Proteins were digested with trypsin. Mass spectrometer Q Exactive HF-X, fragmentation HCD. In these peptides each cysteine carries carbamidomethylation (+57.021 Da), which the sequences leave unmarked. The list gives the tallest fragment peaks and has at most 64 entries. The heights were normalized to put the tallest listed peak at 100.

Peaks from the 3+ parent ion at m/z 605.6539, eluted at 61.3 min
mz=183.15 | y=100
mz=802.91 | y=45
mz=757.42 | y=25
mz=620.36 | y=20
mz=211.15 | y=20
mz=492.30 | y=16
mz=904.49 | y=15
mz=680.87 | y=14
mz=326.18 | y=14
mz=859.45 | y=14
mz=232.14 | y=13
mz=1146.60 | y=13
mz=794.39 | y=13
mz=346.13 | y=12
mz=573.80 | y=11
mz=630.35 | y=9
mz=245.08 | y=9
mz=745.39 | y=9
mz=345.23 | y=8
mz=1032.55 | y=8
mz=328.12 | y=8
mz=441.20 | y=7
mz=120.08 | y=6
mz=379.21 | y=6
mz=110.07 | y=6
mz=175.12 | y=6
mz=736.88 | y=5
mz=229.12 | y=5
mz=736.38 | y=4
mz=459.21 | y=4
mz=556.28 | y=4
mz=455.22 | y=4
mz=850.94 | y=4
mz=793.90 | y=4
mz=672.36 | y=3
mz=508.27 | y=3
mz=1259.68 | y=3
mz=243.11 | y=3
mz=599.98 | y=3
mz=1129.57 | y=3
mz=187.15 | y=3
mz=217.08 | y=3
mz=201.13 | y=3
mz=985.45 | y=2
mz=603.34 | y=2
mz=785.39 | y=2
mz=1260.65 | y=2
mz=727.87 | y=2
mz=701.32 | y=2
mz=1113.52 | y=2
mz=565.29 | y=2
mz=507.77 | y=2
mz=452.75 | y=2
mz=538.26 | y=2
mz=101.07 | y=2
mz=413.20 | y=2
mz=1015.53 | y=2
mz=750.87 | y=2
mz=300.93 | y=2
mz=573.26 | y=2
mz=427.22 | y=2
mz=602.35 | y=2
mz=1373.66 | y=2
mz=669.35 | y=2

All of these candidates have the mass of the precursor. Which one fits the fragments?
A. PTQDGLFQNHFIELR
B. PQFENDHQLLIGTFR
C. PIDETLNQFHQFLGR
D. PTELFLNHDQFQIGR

It is C, PIDETLNQFHQFLGR.

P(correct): 99%
Assigned peaks: immonium Q (101.07), immonium H (110.07), immonium F (120.08), y1 (175.12), a2 (183.15), int(ID-CO) (201.13), b2 (211.15), int(DE-CO) (217.08), int(ID) (229.12), y2 (232.14), int(NQ) (243.11), int(DE) (245.08), b3 (326.18), int(DET-H2O) (328.12), y3 (345.23), int(DET) (346.13), y6++ (379.21), a4 (427.22), y7++ (452.75), b4 (455.22), int(IDET) (459.21), y4 (492.30), y8-NH3++ (508.27), b5-H2O (538.26), y9-NH3++ (565.29), y9++ (573.80), precursor-NH3+++ (599.98), y5-NH3 (603.34), y5 (620.36), y10++ (630.35), b6 (669.35), y11-NH3++ (672.36), y11++ (680.87), y12-H2O++ (736.38), y12-NH3++ (736.88), y12++ (745.39), y6 (757.42), y13-H2O++ (793.90), y13-NH3++ (794.39), y13++ (802.91), y14-NH3++ (850.94), y14++ (859.45), y7 (904.49), y8-NH3 (1015.53), y8 (1032.55), y9-NH3 (1129.57), y9 (1146.60), y10 (1259.68)